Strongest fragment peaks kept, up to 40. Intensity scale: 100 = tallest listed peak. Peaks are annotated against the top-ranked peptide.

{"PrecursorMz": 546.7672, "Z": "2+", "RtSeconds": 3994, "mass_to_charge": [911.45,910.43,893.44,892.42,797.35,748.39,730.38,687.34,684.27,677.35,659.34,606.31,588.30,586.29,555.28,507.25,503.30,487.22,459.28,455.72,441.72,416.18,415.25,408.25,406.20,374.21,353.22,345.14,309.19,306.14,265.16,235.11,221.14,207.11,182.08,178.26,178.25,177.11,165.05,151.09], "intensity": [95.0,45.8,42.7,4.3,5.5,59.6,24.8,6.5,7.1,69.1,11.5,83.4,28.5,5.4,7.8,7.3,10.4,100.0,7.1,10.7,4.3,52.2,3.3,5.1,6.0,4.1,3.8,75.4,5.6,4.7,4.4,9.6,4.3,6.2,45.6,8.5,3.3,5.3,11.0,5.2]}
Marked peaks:
m/z 182.08: y1+
m/z 207.11: internal AY-CO
m/z 235.11: internal AY
m/z 306.14: internal AAY
m/z 345.14: y2+
m/z 406.20: b3+
m/z 416.18: y3+
m/z 487.22: y4+
m/z 507.25: b4+
m/z 586.29: y5+
m/z 588.30: b5-H2O+
m/z 606.31: b5+
m/z 659.34: b6-H2O+
m/z 677.35: b6+
m/z 687.34: y6+
m/z 730.38: b7-H2O+
m/z 748.39: b7+
m/z 893.44: b8-H2O+
m/z 911.45: b8+
Putative peptide: YLETVAAYY, probability 99%
PTMs: none | Precursor mass error: +2.1 ppm | Explained intensity: 81% | Species: Homo sapiens | Residues the ladder does not order: Y1-E3

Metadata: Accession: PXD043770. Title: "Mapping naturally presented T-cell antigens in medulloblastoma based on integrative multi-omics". Derived from Homo sapiens. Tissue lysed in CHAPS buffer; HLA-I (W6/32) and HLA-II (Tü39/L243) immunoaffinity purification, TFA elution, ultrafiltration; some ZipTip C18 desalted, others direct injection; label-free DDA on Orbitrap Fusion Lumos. The sample: material: brain tumor tissue; clinical group: medulloblastoma; extract: HLA class I immunoprecipitation (W6/32). Keep in mind that nobody digested this sample with a protease before measuring it. The measurements used Orbitrap Fusion Lumos as the mass spectrometer and CID for fragmentation.